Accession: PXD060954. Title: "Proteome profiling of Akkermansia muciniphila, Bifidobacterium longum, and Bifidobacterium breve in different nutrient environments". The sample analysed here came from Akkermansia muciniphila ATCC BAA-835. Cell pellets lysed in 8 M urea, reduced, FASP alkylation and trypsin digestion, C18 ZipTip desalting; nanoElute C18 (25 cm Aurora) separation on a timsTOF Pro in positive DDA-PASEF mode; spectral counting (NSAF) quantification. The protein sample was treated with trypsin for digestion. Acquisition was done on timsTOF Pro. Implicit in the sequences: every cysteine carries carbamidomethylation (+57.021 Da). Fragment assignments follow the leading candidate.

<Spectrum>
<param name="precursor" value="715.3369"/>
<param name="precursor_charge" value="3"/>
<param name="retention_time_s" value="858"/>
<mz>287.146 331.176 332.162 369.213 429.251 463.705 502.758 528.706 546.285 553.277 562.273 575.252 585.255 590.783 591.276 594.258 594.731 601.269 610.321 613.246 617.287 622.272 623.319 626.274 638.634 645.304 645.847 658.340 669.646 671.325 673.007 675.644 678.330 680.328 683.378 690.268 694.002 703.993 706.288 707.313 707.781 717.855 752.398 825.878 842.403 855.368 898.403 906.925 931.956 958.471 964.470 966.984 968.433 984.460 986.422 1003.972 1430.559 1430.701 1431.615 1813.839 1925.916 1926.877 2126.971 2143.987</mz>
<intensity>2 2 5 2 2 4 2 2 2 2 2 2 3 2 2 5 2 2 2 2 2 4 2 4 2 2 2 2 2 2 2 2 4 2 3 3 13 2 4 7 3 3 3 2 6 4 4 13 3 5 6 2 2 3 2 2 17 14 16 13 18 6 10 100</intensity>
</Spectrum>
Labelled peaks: 683.378 [y7], 958.471 [y10], 678.330 [y13²⁺], 842.403 [y16²⁺], 906.925 [y17²⁺], 1925.916 [y18], 332.162 [b3], 575.252 [b5], 690.268 [b6], 463.705 [b8²⁺], 622.272 [b11²⁺], 752.398 [y8-H2O], 898.403 [y17-NH3²⁺], 626.274 [b6-CH4SO], 528.706 [b9-NH3²⁺], 585.255 [b10-NH3²⁺], 694.002 [parent-CH4SO³⁺], 2143.987 [parent]
Candidates: {"M(ox)AIENDVHM(ox)IGMSSLAAGHK": 0.99}
Chemical formula: C88H146N26O30S3
Calculated monoisotopic mass: 2142.9860 Da
Precursor mass error: +1.3 ppm
Intensity explained: 52%
Taxon: Akkermansia muciniphila
Measured neutral mass: 2142.989 Da